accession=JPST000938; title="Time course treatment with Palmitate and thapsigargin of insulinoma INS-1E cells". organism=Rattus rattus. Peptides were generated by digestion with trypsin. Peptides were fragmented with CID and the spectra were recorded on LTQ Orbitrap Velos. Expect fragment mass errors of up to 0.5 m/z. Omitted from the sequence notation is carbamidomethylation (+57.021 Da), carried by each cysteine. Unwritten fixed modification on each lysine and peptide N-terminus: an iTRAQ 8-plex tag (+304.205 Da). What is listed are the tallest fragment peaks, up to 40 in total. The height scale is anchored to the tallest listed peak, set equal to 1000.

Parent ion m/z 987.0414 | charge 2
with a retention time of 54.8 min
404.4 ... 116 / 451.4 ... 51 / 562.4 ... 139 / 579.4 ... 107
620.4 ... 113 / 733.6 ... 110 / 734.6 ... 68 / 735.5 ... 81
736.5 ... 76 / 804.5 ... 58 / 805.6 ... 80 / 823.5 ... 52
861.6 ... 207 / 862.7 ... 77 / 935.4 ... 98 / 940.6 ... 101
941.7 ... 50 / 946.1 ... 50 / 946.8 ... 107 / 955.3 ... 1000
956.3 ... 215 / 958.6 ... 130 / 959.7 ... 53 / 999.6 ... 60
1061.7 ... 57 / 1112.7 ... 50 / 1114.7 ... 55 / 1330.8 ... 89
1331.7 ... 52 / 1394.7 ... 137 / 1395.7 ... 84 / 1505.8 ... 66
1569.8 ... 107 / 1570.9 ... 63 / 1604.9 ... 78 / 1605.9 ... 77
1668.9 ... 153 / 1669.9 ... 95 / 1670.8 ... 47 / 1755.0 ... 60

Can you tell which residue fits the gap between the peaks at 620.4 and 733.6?
With a residue mass of 113.1, leucine or isoleucine (L/I) matches the gap of 113.2.

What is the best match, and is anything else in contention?
VSELQLSAM(ox)DQK
Conf.: secure, 99%

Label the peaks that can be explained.
404.4 is b1, 451.4 is y1, 562.4 is y2-17, 579.4 is y2, 620.4 is b3, 733.6 is b4, 734.6 is b4 isotope, 823.5 is y4-18, 861.6 is b5, 862.7 is b5 isotope, 999.6 is y6, 1061.7 is b7, 1112.7 is y7, 1114.7 is b8-18, 1394.7 is b10, 1395.7 is b10 isotope, 1505.8 is b11-17, 1569.8 is y11, 1570.9 is y11 isotope